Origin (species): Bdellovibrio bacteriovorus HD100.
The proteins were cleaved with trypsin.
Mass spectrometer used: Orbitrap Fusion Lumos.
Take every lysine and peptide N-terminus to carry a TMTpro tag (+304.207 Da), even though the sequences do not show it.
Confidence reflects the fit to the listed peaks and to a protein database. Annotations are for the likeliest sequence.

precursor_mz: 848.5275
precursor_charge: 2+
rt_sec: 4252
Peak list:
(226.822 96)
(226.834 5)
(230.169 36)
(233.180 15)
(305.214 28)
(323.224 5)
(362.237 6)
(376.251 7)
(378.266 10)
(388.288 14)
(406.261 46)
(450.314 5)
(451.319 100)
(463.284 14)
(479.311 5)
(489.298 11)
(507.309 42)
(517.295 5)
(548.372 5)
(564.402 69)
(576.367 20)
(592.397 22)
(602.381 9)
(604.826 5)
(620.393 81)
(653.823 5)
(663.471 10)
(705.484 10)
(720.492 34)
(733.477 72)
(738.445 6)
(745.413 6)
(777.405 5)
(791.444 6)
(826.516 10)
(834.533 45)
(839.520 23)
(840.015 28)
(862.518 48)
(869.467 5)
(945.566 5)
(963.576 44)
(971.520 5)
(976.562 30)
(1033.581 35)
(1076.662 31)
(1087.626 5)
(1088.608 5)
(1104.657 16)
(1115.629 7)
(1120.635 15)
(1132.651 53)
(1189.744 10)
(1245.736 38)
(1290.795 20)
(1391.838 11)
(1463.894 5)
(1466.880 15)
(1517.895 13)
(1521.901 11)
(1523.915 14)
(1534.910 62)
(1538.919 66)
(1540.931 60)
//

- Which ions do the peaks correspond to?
  intact tag: 305.214
a1: 378.266
b1: 406.261
y1: 451.319
a2: 479.311
b2-H2O: 489.298
b2: 507.309
y2: 564.402
a3: 592.397
b3-H2O: 602.381
b3: 620.393
y3: 663.471
a4: 705.484
y4: 720.492
b4: 733.477
y5: 834.533
prec-H2O^2: 839.520
prec-NH3^2: 840.015
b5: 862.518
y6-H2O: 945.566
y6: 963.576
b6: 976.562
b7: 1033.581
y7: 1076.662
a8: 1104.657
b8-NH3: 1115.629
b8: 1132.651
y8: 1189.744
b9: 1245.736
y9: 1290.795

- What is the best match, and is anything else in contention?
  TTLIENGVLK (very strong)

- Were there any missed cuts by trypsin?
  No site was missed.